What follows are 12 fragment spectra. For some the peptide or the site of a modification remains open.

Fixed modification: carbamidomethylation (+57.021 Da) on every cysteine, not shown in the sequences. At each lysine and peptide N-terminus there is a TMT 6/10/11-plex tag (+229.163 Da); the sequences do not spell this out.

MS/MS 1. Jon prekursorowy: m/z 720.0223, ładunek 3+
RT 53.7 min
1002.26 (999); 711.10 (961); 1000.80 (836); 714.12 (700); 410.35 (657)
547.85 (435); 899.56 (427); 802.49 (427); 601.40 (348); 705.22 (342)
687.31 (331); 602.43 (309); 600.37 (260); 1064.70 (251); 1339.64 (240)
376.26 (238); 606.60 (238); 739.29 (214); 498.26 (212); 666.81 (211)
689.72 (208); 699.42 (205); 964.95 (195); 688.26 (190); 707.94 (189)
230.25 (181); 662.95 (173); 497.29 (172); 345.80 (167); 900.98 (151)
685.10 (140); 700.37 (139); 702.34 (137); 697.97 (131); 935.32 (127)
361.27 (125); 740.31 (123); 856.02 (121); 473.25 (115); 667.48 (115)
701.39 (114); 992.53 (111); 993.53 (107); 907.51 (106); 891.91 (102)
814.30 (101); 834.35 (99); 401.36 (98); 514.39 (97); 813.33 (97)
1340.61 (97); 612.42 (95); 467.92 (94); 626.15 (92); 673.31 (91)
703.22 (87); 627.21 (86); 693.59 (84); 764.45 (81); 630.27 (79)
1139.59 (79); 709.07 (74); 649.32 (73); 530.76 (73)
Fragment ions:
- y1 +K, 376.26
- y4^2+ +ASR, 345.80
- y5^2+ +E, 410.35
- y7^2+ +CD, 547.85
- y8^2+ +E, 612.42
- y9^2+ +T, 662.95
- y13^2+, 856.02
- y14^2+ +S, 899.56
- y14^3+, 600.37
- b1 +M, 361.27
- b4 +SGT, 606.60
- b6 +DL, 834.35
- b8 +TE, 1064.70
- b10 +CD, 1339.64
- b13^2+ +EAS, 814.30
- b14^2+ +R, 891.91
- y2-H2O, 514.39
- prec-H2O^3+, 714.12
- b10 isotope, 1340.61
Putative peptide: MSGTDLTECDEASRK 99%
Elemental formula: C81[13C]8H150N22[15N]2O33S2 | Precursor mass error: +0.1 ppm | Backbone bonds with an ion: 10 of 14 | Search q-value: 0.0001 | Stretches of unproven order: G3-T4, D5-L6, C9-D10, A12-S13

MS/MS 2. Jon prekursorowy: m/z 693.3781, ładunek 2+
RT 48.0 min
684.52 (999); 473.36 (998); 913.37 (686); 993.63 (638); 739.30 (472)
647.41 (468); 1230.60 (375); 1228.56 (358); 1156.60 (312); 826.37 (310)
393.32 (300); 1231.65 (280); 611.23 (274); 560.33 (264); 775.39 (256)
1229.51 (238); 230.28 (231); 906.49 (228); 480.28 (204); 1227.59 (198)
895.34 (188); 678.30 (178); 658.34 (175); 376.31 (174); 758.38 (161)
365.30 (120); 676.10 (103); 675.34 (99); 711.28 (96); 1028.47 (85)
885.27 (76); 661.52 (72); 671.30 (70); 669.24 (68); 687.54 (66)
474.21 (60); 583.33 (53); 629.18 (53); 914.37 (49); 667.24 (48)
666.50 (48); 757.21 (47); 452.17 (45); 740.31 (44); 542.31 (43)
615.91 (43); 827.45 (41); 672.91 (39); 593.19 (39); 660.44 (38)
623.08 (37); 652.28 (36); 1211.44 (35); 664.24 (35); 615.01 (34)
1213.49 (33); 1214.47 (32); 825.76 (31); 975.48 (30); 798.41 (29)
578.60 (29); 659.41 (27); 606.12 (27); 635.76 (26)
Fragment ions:
- y1 +K, 376.31
- y2 +P, 473.36
- y3 +S, 560.33
- y4 +S, 647.41
- y5 +Q, 775.39
- y6 +M, 906.49
- y7 +S, 993.63
- b1 +Y, 393.32
- b2 +S, 480.28
- b3 +M, 611.23
- b4 +Q, 739.30
- b5 +S, 826.37
- b6 +S, 913.37
- y3-H2O, 542.31
- y5-NH3, 758.38
- y7-H2O, 975.48
- b6-H2O, 895.34
- a1, 365.30
- a3, 583.33
- a5, 798.41
- prec-H2O^2+, 684.52
- y2 isotope, 474.21
- b4 isotope, 740.31
- b5 isotope, 827.45
- b6 isotope, 914.37
Putative peptide: YSMQSSPK 99%
Elemental formula: C55[13C]8H102N12[15N]2O18S | Precursor mass error: -0.7 ppm | Backbone bonds with an ion: 7 of 7 | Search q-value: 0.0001 | Stretches of unproven order: none

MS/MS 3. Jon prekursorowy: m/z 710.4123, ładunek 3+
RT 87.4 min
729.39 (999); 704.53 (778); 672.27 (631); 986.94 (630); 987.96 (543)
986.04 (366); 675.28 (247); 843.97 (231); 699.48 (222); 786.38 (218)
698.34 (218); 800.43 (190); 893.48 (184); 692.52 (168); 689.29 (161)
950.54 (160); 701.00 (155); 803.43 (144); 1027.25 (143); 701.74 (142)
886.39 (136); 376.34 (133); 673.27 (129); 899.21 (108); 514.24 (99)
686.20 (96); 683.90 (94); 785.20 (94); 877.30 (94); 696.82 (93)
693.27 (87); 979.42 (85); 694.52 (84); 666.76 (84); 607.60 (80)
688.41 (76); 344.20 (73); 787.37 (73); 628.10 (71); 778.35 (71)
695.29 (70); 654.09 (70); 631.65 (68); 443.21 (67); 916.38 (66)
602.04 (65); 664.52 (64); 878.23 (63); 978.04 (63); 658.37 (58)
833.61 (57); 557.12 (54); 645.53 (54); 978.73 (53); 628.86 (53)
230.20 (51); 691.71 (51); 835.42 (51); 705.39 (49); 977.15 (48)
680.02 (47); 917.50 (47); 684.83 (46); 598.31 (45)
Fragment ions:
- y1 +K, 376.34
- y3 +LR, 645.53
- y5 +SA, 803.43
- y10^2+, 729.39
- y12^2+ +ND, 843.97
- y13^2+ +V, 893.48
- b1 +N, 344.20
- b2 +V, 443.21
- b4 +ND, 672.27
- b5 +L, 785.20
- b6 +N, 899.21
- b13^2+, 877.30
- y4-NH3, 699.48
- y5-NH3, 786.38
- b8-H2O^2+, 598.31
- b7^2+ or y2-H2O, 514.24
- b8^2+ or y8-NH3^2+, 607.60
- y4-H2O or b10-H2O^2+, 698.34
- prec-H2O^3+, 704.53
- b4 isotope, 673.27
- y5-NH3 isotope, 787.37
Putative peptide: NVNDLNQWLSALRK 99%
Elemental formula: C89[13C]8H159N25[15N]2O26 | Precursor mass error: -0.4 ppm | Backbone bonds with an ion: 8 of 13 | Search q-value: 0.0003 | Stretches of unproven order: N3-D4, Q7-L9, S10-A11, L12-R13

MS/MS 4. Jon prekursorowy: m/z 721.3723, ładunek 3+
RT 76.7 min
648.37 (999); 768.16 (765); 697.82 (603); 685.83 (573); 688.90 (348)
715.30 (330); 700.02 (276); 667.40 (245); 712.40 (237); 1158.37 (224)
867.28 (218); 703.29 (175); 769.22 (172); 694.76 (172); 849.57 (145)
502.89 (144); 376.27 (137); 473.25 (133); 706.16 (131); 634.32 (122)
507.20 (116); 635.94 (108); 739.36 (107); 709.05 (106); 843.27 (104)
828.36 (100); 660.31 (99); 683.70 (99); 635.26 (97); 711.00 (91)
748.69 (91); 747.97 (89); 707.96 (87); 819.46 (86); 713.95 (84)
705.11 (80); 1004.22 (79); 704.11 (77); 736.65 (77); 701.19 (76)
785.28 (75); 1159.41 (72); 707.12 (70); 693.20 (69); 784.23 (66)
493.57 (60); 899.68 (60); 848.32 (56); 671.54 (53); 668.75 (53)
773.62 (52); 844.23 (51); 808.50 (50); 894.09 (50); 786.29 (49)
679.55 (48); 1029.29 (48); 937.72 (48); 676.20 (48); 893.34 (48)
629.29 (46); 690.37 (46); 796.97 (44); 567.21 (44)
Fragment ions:
- y1 +K, 376.27
- y2 +M, 507.20
- y3 +C, 667.40
- y4 +T, 768.16
- y5 +V, 867.28
- y6 +H, 1004.22
- y6^2+, 502.89
- y8^2+ +WE, 660.31
- b5, 843.27
- b6 +W, 1029.29
- b7 +E, 1158.37
- b8^2+ +H, 648.37
- b9^2+ +V, 697.82
- b10^2+ +T, 748.69
- b11^2+ +C, 828.36
- b9-H2O^2+, 688.90
- b10-H2O^2+, 739.36
- b11-H2O^2+, 819.46
- prec-H2O^3+, 715.30
- y4 isotope, 769.22
- b5 isotope, 844.23
- b7 isotope, 1159.41
Putative peptide: IELEEWEHVTCMK 99%
Elemental formula: C90[13C]8H154N20[15N]2O28S2 | Precursor mass error: -0.1 ppm | Backbone bonds with an ion: 8 of 12 | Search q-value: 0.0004 | Stretches of unproven order: I1-E5

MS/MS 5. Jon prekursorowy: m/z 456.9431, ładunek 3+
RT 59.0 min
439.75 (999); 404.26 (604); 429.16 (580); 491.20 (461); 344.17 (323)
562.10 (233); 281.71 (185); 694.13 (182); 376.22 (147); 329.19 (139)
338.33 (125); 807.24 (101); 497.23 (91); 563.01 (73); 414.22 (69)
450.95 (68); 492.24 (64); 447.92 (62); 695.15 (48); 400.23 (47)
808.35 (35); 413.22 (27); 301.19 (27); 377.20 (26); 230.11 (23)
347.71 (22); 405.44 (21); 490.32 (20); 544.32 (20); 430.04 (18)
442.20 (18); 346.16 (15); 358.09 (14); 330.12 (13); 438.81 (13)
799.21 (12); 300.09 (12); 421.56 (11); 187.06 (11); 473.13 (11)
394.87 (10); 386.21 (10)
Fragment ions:
- y1 +K, 376.22
- y2 +D, 491.20
- y3 +A, 562.10
- y3^2+, 281.71
- y4^2+ +L, 338.33
- b4, 694.13
- b4^2+, 347.71
- b5 +L, 807.24
- b5^2+, 404.26
- b6^2+ +A, 439.75
- b7^2+ +D, 497.23
- y4-H2O^2+, 329.19
- y6-H2O^2+, 429.16
- prec-H2O^3+, 450.95
- y1 isotope, 377.20
- y2 isotope, 492.24
- b4 isotope, 695.15
- b5 isotope, 808.35
Putative peptide: YTSLLADK 99%
Elemental formula: C57[13C]8H107N11[15N]2O18 | Precursor mass error: +0.6 ppm | Backbone bonds with an ion: 4 of 7 | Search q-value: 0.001 | Stretches of unproven order: Y1-L4

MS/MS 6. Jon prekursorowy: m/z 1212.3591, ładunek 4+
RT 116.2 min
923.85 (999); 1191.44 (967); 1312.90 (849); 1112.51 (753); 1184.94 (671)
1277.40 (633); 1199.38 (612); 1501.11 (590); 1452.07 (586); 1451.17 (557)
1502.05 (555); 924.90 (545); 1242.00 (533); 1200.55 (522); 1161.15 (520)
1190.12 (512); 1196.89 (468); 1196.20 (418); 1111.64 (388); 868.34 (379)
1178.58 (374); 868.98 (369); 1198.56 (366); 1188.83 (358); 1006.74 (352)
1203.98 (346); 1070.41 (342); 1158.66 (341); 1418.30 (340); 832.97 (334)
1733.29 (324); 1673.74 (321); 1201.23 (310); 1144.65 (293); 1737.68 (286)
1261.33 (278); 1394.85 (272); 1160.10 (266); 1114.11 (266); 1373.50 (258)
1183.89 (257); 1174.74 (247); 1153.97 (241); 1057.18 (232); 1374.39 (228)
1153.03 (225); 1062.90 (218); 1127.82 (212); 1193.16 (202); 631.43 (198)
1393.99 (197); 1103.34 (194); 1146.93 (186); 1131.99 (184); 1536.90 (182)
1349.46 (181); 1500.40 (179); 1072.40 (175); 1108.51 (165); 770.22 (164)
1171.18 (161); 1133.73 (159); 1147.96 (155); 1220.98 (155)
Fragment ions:
- y13^2+, 832.97
- y16^2+ +YIA, 1006.74
- y20^2+, 1242.00
- y21^2+ +A, 1277.40
- y22^2+ +A, 1312.90
- y24^2+ +NY, 1451.17
- y25^2+ +V, 1501.11
- y28^2+ +CNA, 1673.74
- y30^3+ +GA, 1158.66
- b5, 770.22
- b24^2+, 1418.30
- b8-NH3, 1144.65
- y27^3+ or y17^2+, 1062.90
- y10 or b10, 1373.50
- y30^2+ or b30^2+, 1737.68
Putative peptide: QALVEFEDVLGACNAVNYAADNQIYIAGHPAFVNYSTSQK 90%
Elemental formula: C211[13C]8H331N53[15N]2O67S | Precursor mass error: -0.8 ppm | Backbone bonds with an ion: 10 of 39 | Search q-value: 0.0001 | Stretches of unproven order: Q1-E5, F6-L10, G11-A12, C13-A15, N17-Y18, D21-I24, Y25-A27, G28-K40

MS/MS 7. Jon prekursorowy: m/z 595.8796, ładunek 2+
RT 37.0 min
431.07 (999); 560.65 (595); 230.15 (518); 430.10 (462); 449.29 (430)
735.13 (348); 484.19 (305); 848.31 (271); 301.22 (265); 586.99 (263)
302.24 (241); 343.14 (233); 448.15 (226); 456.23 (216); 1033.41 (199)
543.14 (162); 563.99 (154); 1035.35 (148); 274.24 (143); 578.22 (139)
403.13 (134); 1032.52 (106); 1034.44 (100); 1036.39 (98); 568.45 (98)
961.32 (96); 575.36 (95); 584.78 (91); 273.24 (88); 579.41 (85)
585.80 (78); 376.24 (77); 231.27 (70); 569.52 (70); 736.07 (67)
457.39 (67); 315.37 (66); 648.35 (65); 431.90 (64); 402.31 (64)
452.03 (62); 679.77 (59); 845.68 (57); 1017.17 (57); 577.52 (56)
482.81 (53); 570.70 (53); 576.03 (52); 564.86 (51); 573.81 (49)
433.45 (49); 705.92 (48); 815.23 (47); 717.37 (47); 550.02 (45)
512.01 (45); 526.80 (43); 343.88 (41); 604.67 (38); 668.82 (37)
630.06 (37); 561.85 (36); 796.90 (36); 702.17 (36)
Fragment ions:
- y1 +K, 376.24
- y4 +SGQ, 648.35
- y5 +S, 735.13
- y6 +L, 848.31
- b1 +L, 343.14
- b2 +L, 456.23
- b3 +S, 543.14
- b6 +SGQ, 815.23
- y5-H2O, 717.37
- prec-H2O^2+, 586.99
- b2 isotope, 457.39
- y5 isotope, 736.07
Putative peptide: LLSSGQK 90%
Elemental formula: C47[13C]8H97N11[15N]2O15 | Precursor mass error: +0.9 ppm | Backbone bonds with an ion: 4 of 6 | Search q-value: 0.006 | Stretches of unproven order: S4-Q6

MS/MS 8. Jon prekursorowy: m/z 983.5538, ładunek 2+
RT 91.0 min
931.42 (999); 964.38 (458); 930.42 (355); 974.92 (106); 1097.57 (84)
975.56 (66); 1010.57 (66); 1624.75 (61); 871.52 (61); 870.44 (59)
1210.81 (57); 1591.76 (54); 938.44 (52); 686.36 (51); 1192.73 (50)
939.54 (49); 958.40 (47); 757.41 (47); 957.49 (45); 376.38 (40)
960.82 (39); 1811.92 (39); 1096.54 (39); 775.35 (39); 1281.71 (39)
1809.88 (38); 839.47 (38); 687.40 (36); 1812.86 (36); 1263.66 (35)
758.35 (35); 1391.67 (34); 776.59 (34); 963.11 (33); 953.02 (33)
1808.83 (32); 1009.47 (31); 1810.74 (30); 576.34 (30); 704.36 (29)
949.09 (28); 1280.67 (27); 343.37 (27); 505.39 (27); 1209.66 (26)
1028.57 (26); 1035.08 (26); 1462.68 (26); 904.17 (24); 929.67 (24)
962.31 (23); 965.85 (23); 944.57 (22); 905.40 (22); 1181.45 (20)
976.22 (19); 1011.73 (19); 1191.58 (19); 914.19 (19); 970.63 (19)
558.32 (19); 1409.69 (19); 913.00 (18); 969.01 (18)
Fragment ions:
- y1 +K, 376.38
- y3 +AE, 576.34
- y4 +Q, 704.36
- y5 +A, 775.35
- y6 +Y, 938.44
- y7 +A, 1009.47
- y8 +S, 1096.54
- y9 +L, 1209.66
- y10 +A, 1280.67
- b6, 870.44
- b7 +S, 957.49
- b8 +A, 1028.57
- y10-NH3, 1263.66
- y11-NH3, 1391.67
- b8-H2O, 1010.57
- b8-H2O isotope, 1011.73
Putative peptide: ISQQALSAYAQAEK 99%
Elemental formula: C81[13C]8H146N20[15N]2O27 | Precursor mass error: -0.3 ppm | Backbone bonds with an ion: 9 of 13 | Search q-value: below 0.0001 | Stretches of unproven order: I1-Q4, A12-E13

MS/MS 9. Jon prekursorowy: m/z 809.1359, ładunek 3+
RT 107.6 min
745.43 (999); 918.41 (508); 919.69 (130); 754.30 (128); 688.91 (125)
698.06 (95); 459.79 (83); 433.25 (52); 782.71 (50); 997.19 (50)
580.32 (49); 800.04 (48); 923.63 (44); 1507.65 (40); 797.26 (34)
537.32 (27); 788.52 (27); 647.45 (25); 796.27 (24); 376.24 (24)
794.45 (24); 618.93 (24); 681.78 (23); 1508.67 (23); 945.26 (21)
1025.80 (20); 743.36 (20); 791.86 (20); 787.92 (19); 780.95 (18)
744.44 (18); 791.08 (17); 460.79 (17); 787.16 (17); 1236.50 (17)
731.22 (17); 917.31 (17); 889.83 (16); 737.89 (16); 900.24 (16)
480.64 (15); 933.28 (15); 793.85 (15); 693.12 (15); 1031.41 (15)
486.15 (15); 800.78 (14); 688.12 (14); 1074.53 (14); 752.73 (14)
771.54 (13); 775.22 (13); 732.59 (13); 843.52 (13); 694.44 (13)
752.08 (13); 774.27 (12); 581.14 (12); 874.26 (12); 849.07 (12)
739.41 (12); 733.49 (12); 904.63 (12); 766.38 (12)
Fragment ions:
- y1 +K, 376.24
- y2 +G, 433.25
- y3 +F, 580.32
- y6 +PQI, 918.41
- y6^2+, 459.79
- b8^2+, 537.32
- b9^2+ +Y, 618.93
- b10^2+ +G, 647.45
- b11^2+ +T, 698.06
- b12 +I, 1507.65
- b12^2+, 754.30
- b15^2+ +PQI, 923.63
- b16^2+ +F, 997.19
- b11-H2O^2+, 688.91
- b12-H2O^2+, 745.43
- y3 isotope, 581.14
- b12 isotope, 1508.67
Putative peptide: GLM(ox)TLQALYGTIPQIFGK 99%
Elemental formula: C107[13C]8H187N23[15N]2O29S | Precursor mass error: +0.1 ppm | Backbone bonds with an ion: 8 of 17 | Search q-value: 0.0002 | Stretches of unproven order: G1-L8, P13-I15

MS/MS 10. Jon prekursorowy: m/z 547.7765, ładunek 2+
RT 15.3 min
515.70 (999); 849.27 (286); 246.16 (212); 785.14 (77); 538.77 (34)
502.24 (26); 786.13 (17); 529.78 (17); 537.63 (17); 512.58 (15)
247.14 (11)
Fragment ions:
- y2 +AR, 246.16
- b6, 849.27
- prec-H2O^2+, 538.77
Putative peptide: M(ox)ASAQDAR 60%; else something unlisted 40%

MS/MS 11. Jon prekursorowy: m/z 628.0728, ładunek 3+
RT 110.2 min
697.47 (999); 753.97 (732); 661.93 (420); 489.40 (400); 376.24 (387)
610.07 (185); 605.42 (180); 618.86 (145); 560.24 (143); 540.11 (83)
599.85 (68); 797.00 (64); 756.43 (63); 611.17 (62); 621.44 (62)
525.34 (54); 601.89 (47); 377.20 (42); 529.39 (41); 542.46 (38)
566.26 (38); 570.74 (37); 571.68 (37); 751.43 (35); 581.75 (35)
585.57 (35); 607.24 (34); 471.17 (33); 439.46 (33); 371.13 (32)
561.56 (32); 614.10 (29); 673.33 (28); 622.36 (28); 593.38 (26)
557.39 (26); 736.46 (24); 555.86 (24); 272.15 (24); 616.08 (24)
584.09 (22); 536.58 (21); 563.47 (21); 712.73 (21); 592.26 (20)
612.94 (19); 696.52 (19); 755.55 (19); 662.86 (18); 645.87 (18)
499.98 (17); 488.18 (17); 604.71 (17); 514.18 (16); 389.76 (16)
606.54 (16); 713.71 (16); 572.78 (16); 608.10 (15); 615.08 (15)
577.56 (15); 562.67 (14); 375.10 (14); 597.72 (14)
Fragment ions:
- y1 +K, 376.24
- y2 +I, 489.40
- y3 +A, 560.24
- y4 +L, 673.33
- y8^2+, 566.26
- b5, 751.43
- b8^2+ +PVM, 540.11
- b9^2+ +M, 605.42
- b10^2+ +L, 661.93
- b11^2+ +A, 697.47
- b12^2+ +I, 753.97
- y1 isotope, 377.20
Putative peptide: VPIIVPVMMLAIK 99%
Elemental formula: C84[13C]8H162N16[15N]2O18S2 | Precursor mass error: +0.0 ppm | Backbone bonds with an ion: 6 of 12 | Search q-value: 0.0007 | Stretches of unproven order: V1-V5, P6-M8

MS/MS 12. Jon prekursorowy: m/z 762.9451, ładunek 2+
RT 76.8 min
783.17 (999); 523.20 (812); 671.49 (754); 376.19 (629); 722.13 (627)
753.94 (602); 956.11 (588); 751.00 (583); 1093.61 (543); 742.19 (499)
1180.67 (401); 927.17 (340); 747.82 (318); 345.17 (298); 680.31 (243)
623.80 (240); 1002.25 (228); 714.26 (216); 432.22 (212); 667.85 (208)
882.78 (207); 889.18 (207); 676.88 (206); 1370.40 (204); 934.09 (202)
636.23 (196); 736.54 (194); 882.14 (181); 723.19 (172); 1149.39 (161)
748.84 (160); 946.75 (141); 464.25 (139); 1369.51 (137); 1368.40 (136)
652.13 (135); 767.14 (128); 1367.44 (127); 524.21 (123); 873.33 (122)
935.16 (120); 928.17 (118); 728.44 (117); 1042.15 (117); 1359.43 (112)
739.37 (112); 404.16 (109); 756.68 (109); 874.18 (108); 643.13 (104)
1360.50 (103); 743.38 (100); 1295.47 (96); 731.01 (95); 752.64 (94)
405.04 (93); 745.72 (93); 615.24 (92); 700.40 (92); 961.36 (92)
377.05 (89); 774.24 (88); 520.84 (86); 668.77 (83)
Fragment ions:
- y1 +K, 376.19
- y2 +F, 523.20
- y3 +L, 636.23
- y4 +F, 783.17
- y7 +PNV, 1093.61
- y8 +S, 1180.67
- b1 +D, 345.17
- b2 +S, 432.22
- b4 +PN, 643.13
- b5 +V, 742.19
- b6 +F, 889.18
- b8 +LF, 1149.39
- a2, 404.16
- prec-H2O^2+, 753.94
- y1 isotope, 377.05
- y2 isotope, 524.21
- b5 isotope, 743.38
Putative peptide: DSPNVFLFK 99%
Elemental formula: C67[13C]8H115N13[15N]2O18 | Precursor mass error: +0.2 ppm | Backbone bonds with an ion: 7 of 8 | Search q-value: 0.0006 | Stretches of unproven order: P3-N4

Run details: Species sampled: Mus musculus. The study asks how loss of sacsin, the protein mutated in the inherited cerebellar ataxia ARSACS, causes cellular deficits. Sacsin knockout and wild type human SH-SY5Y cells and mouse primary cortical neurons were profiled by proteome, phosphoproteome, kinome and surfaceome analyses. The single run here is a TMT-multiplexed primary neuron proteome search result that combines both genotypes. Protease used: trypsin. Fragmentation = CID. Fragment tolerance: 0.5 m/z.